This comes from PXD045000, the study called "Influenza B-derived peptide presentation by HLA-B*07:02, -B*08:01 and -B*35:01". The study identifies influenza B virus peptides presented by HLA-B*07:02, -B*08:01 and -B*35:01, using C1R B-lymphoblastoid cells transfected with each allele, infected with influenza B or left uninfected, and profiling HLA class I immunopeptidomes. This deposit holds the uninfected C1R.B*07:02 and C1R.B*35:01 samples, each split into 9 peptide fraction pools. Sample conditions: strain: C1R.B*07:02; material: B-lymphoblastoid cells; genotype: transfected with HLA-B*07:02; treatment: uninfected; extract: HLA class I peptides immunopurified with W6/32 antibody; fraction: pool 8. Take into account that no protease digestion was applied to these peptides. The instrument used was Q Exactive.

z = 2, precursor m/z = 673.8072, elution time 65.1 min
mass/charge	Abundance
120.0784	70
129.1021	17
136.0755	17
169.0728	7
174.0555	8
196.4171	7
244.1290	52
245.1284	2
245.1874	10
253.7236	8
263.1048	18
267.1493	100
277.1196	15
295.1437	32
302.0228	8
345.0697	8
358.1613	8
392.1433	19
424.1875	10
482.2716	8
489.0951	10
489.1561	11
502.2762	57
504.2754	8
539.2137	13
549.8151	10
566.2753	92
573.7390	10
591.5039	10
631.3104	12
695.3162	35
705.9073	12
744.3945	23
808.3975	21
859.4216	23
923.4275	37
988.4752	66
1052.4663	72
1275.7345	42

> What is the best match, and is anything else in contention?
#1 FFEDLEPFRM[+15.9949] (0.99)

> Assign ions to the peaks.
566.2753 = y_4, 695.3162 = y_5 +E, 808.3975 = y_6 +L, 923.4275 = y_7 +D, 1052.4663 = y_8 +E, 295.1437 = b_2 +FF, 424.1875 = b_3 +E, 539.2137 = b_4 +D, 502.2762 = y_4-CH4SO, 988.4752 = y_8-CH4SO, 267.1493 = a_2, 245.1284 = internal PF, 277.1196 = internal FE, 358.1613 = internal EDL, 392.1433 = internal FED, 120.0784 = immonium F